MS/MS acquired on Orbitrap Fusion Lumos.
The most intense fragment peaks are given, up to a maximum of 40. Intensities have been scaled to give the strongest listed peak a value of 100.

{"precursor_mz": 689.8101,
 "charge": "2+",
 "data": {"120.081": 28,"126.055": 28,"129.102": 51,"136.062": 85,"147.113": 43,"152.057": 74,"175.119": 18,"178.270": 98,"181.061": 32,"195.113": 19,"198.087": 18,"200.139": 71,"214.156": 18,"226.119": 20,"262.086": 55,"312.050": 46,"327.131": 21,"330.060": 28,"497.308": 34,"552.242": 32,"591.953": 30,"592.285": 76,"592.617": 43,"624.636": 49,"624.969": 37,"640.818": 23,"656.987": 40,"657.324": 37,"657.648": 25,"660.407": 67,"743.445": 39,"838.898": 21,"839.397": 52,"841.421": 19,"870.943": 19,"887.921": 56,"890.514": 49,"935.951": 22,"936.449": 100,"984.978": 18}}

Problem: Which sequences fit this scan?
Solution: NM(+15.99)EFT(+79.97)PVGFIK [secure, 99%]

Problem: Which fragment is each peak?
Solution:
- y6, 660.407
- b2, 262.086
- y1-H2O, 129.102
- y8-H3PO4, 890.514
- y1, 147.113
- y7-H3PO4, 743.445
- imm(F), 120.081
- prec-H3PO4 2+, 640.818
- b3-CH4SO, 327.131
- y7, 841.421
- b2-CH4SO, 198.087

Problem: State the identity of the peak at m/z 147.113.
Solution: The ion observed at m/z 147.113 is y1. It represents the last residue (K), charge 1+.

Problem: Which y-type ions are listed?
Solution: y1, y6 and y7.